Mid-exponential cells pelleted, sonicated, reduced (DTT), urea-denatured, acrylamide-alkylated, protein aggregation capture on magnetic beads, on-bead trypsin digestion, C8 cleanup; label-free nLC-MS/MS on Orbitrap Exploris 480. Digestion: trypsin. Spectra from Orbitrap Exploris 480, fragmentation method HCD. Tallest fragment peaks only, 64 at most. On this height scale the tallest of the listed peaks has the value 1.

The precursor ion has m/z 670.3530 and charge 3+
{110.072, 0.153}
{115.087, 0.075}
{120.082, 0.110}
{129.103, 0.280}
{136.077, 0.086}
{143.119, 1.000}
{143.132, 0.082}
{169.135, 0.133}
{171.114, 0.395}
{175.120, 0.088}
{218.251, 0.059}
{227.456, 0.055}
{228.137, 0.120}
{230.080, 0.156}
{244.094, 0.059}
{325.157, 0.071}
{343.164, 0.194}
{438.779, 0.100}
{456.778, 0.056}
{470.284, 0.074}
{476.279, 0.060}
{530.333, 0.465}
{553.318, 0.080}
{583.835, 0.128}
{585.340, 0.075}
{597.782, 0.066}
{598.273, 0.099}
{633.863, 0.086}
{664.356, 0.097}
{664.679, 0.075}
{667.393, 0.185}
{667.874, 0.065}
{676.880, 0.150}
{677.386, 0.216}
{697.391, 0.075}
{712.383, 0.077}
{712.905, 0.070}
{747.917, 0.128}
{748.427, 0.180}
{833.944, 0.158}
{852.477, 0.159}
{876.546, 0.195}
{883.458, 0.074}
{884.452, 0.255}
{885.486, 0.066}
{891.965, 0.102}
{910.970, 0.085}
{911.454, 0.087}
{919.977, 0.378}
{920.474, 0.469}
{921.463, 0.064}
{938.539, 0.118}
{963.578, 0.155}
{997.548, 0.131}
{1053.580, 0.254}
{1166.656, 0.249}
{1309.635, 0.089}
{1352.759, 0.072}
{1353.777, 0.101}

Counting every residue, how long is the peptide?
It has 21 residues.

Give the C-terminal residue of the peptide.
Lysine, i.e. K.

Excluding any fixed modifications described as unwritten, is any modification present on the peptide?
None.

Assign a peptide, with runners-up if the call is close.
GLGDGDAASVLDSAIHPGKTK
Est. probability: 0.99
Could also be: nothing close

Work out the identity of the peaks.
a2	143.119
y19++ iso1	920.474
y5	530.333
b2	171.114
y19++	919.977
y1-H2O	129.103
y10	1053.580
y11	1166.656
y13++ iso1	677.386
b4	343.164
y6	667.393
y17++	833.944
internal-GDG	230.080
immonium H	110.072
y13++	676.880
y11++	583.835
y15++	747.917
b3	228.137
y9	938.539
precursor-H2O+++	664.356
y19-NH3++	911.454
y19-H2O++	910.970
precursor-NH3+++	664.679
y13	1352.759
b4-H2O	325.157
y13-H2O++	667.874
internal-GDA	244.094

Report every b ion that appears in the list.
b2, b3 and b4.